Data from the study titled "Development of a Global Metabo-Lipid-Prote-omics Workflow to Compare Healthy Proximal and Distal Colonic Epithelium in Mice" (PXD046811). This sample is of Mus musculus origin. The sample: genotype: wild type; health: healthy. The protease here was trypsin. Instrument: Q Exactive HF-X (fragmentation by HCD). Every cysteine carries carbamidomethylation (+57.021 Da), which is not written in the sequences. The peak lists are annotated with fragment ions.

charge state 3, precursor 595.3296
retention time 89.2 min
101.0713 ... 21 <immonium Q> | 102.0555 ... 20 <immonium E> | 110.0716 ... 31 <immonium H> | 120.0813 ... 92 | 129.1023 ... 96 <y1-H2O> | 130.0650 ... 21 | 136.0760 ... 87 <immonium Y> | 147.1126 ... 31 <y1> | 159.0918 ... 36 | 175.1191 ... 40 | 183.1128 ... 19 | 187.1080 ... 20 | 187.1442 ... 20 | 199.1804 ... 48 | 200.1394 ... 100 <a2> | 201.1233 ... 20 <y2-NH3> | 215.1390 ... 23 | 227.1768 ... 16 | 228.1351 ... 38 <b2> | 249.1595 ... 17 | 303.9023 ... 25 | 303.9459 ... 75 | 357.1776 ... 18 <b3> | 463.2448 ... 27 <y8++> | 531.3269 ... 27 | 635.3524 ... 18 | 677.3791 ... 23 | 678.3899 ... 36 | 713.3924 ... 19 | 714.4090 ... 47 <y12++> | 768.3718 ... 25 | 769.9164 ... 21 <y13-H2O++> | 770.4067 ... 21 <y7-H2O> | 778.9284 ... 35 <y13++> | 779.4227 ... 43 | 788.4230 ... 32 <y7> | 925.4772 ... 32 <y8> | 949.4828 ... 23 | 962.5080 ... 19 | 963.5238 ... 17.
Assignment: NLEYLLLHSNQLQAK
Assignment confidence: probable, 90%
Elemental formula: C80H130N22O24; Calculated monoisotopic mass: 1782.9628 Da; Precursor mass error: +2.3 ppm; Backbone bonds with an ion: 5 of 14; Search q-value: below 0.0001; From protein: Podocan (Podn, Q7TQ62); Protein's organism: Mus musculus; Measured neutral mass: 1782.967 Da